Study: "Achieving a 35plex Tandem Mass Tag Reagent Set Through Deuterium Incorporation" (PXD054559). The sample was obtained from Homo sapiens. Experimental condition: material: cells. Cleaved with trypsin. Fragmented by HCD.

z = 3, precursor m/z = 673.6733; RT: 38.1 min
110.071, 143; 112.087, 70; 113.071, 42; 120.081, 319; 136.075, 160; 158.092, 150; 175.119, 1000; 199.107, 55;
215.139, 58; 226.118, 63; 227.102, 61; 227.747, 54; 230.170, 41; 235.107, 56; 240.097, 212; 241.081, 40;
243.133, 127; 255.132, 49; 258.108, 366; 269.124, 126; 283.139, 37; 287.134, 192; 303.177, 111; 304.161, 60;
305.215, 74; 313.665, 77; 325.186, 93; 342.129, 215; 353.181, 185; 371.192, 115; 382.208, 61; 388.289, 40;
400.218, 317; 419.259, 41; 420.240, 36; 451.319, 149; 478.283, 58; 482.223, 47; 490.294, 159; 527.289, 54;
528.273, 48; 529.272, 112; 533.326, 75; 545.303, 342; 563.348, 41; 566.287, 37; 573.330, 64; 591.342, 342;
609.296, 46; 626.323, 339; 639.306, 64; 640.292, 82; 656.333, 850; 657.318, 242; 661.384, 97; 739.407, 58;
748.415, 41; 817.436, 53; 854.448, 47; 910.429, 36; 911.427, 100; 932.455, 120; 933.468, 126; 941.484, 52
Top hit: (+304.21)-GGATPEDFSNLPPEQR [0.99]
Modifications: a TMTpro tag on the N-terminus
Elemental formula: C81[13C]7H136N22[15N]2O30
Theoretical neutral mass: 2018.0030 Da
Precursor mass error: -2.4 ppm
Cleavages seen: 10 of 15
Taxon: Homo sapiens
Order not shown by the fragments: G1-G2, P5-E6, F8-N10, P13-E14
Fragment assignments:
ion	m/z
imm. R-NH3	112.087
imm. F	120.081
y1-NH3	158.092
y1	175.119
y2	303.177
whole tag	305.215
y5^2	313.665
NLP internal	325.186
PED internal	342.129
b2	419.259
b3	490.294
y4	529.272
a4	563.348
b4-H2O	573.330
b4	591.342
y5-NH3	609.296
y5	626.323
y6	739.407
b6	817.436
b7	932.455